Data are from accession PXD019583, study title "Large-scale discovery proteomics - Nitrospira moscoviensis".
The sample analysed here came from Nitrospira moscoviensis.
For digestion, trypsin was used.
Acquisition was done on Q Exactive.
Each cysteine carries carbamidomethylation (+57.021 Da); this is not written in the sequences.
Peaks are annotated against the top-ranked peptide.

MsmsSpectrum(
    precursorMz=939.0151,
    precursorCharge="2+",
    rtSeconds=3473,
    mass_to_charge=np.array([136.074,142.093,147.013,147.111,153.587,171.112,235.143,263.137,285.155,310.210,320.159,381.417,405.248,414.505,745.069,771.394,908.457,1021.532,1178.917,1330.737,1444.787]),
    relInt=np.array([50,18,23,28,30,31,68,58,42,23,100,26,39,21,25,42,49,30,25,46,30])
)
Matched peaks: 320.16 = b3; 235.14 = a2; 263.14 = b2; 136.07 = immonium Y; 908.46 = y9; 1330.74 = y13; 771.39 = y8; 285.16 = internal GIN; 171.11 = internal GI; 1021.53 = y10; 1444.79 = y14; 147.11 = y1; 310.21 = internal PVI
Peptide call: YVGINPVIIHGGGPQIDK
Est. probability: 0.90
Elemental formula: C86H137N23O24
Calculated monoisotopic mass: 1876.0207 Da
Precursor mass error: -2.7 ppm
Intensity explained: 74%
Bonds covered: 8 of 17
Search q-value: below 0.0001
From protein: Acetylglutamate kinase (argB, A0A0K2G6U8)
Protein's organism: Nitrospira moscoviensis
Observed mass: 1876.016 Da